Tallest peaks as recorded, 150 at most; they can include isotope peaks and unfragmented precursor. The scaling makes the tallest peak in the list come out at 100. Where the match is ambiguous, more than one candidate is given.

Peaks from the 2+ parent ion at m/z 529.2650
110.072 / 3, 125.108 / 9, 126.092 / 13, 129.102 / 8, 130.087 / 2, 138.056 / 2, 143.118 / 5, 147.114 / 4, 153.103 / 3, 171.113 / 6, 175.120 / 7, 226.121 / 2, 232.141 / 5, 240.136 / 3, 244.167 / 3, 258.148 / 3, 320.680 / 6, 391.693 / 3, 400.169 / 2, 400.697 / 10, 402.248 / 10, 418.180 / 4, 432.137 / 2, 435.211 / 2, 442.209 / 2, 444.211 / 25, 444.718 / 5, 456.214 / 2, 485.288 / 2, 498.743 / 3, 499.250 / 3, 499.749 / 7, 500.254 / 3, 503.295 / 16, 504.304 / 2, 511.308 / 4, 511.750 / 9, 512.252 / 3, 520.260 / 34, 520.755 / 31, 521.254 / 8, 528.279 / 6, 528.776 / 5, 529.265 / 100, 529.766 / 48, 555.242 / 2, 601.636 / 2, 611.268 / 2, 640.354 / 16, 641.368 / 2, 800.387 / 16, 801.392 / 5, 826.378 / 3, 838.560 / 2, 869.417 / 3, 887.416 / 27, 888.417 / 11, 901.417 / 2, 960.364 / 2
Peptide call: [Acetyl]-KSC[Carbamidomethyl]HTGLGR [99%]
PTMs: acetylation on the N-terminus and carbamidomethylation on C3
Elemental formula: C42H72N16O14S
Mass error: +1.9 ppm
Share of listed intensity explained: 78%
Bonds covered: 7 of 8
Protein: Serotransferrin (TF, P02787)
Residues: 135-143
Protein's organism: Homo sapiens
Measured neutral mass: 1056.515 Da
Order not fixed by the main ion series: G6-L7
Ion assignments: 110.072 -> H immonium | 143.118 -> a1 | 171.113 -> b1 | 175.120 -> y1 | 232.141 -> y2 | 240.136 -> b2-18 | 258.148 -> b2 | 320.680 -> y6(2+) | 391.693 -> y7-18(2+) | 400.169 -> b3-18 | 400.697 -> y7(2+) | 402.248 -> y4 | 418.180 -> b3 | 435.211 -> y8-18(2+) | 442.209 -> b8(2+) | 444.211 -> y8(2+) | 485.288 -> y5-18 | 503.295 -> y5 | 520.260 -> parent-18(2+) | 520.755 -> parent-17(2+) | 521.254 -> parent-17(2+) iso1 | 529.265 -> parent(2+) | 529.766 -> parent(2+) iso1 | 555.242 -> b4 | 640.354 -> y6 | 800.387 -> y7 | 801.392 -> y7 iso1 | 869.417 -> y8-18 | 887.416 -> y8 | 888.417 -> y8 iso1

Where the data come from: Sample species: Homo sapiens. Protease: trypsin. The fragments were produced by HCD.